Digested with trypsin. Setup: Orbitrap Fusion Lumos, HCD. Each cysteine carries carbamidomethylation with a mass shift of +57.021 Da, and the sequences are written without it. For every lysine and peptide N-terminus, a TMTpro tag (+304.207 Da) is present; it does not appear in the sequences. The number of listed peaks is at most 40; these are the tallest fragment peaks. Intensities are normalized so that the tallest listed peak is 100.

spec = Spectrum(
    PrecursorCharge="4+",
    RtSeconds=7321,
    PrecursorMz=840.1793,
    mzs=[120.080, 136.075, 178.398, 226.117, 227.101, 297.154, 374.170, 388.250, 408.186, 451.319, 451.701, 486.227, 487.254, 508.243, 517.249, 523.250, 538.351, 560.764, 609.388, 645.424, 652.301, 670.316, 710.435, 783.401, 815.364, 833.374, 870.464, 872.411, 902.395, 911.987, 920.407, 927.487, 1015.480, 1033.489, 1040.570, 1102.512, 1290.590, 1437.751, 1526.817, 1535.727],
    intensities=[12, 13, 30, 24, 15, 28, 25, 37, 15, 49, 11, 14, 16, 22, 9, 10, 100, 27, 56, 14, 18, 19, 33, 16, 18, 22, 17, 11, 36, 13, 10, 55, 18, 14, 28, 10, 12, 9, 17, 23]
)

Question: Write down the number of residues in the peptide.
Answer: It has 25 residues.

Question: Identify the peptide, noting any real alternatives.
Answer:
1. T[Phospho]PSYSISSTLNPQAPEFILGCTASK | 99%

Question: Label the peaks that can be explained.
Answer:
m/z 120.080: imm. F
m/z 136.075: imm. Y
m/z 226.117: int PQ
m/z 227.101: int PE
m/z 297.154: int PQA
m/z 374.170: int PEF
m/z 451.319: y1
m/z 486.227: b1
m/z 487.254: int PEFI
m/z 523.250: int PQAPE
m/z 538.351: y2
m/z 609.388: y3
m/z 652.301: b3-18
m/z 670.316: b3
m/z 710.435: y4
m/z 815.364: b4-18
m/z 833.374: b4
m/z 870.464: y5
m/z 902.395: b5-18
m/z 911.987: y14(2+)
m/z 920.407: b5
m/z 927.487: y6
m/z 1015.480: b6-18
m/z 1033.489: b6
m/z 1040.570: y7
m/z 1102.512: b7-18
m/z 1290.590: b9-18
m/z 1437.751: b11-98
m/z 1526.817: y11
m/z 1535.727: b11